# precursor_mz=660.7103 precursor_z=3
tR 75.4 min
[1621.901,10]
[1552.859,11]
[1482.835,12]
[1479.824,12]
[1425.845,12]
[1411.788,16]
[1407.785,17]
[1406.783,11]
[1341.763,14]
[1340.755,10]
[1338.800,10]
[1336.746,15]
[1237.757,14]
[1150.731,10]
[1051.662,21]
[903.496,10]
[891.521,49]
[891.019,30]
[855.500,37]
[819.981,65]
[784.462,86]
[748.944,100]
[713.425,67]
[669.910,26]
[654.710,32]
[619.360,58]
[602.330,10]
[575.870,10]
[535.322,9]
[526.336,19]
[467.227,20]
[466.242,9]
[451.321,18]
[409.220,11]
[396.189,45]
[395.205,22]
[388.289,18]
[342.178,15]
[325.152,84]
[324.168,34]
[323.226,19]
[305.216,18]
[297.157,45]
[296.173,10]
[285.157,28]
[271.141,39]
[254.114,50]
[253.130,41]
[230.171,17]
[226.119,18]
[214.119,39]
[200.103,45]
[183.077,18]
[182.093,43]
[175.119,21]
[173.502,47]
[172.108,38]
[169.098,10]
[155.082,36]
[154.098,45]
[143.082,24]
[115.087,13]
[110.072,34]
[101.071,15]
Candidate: QAAAAAASTSVK(tmtpro)PIFSR
ID confidence: 0.99
Mods: a TMTpro tag on K12
Intensity explained: 74%
Protein match: NADH dehydrogenase [ubiquinone] 1 alpha subcomplex subunit 6 (Ndufa6, Q9CQZ5)
Position in protein: 10-26
Organism: Mus musculus
Annotated peaks:
mz,ion
101.071,a1
115.087,AA-28 internal
143.082,AA internal
172.108,a2
175.119,y1
182.093,b2-18
183.077,b2-17
200.103,b2
214.119,AAA internal
253.130,b3-18
254.114,b3-17
271.141,b3
285.157,AAAA internal
305.216,tag ion
324.168,b4-18
325.152,b4-17
342.178,b4
395.205,b5-18
396.189,b5-17
409.220,y3
466.242,b6-18
467.227,b6-17
526.336,y6^2+
575.870,y7^2+
602.330,y5-17
619.360,y5
654.710,p-18^3+
669.910,y9^2+
713.425,y10^2+
748.944,y11^2+
784.462,y12^2+
819.981,y13^2+
855.500,y14^2+
891.019,y15^2+
891.521,y15^2+ isotope
1051.662,y6
1150.731,y7
1237.757,y8
1338.800,y9
1425.845,y10

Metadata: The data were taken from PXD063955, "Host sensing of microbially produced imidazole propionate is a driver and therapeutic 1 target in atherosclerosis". Origin (species): Mus musculus. The protein sample was treated with trypsin for digestion. MS instrument: Orbitrap Fusion | fragmentation: HCD.